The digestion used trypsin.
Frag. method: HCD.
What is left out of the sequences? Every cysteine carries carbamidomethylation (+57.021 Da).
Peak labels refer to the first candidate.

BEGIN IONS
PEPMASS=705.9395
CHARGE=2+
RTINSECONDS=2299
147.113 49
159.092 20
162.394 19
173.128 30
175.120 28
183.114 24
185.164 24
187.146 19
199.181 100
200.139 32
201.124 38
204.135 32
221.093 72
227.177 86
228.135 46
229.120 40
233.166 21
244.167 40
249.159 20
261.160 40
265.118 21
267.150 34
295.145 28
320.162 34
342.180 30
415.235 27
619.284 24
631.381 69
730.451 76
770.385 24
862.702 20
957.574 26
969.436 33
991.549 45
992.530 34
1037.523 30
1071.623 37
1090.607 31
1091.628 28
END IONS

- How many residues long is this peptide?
  Residues: 14.

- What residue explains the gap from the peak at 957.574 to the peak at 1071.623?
  Delta = 114.049; match: asparagine (N) (residue mass 114.043).

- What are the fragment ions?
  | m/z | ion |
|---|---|
| 147.11 | y1 +K |
| 204.14 | y2 +G |
| 631.38 | y7 |
| 730.45 | y8 +V |
| 957.57 | y10 +NL |
| 1071.62 | y11 +N |
| 227.18 | b2 +LL |
| 199.18 | a2 |
| 228.14 | internal-VAG |
| 342.18 | internal-INN |

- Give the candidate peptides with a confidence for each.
  LLINNLVAGSVIGK (99%)

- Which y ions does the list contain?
  y1, y2, y7, y8, y10 and y11.

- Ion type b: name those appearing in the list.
  b2.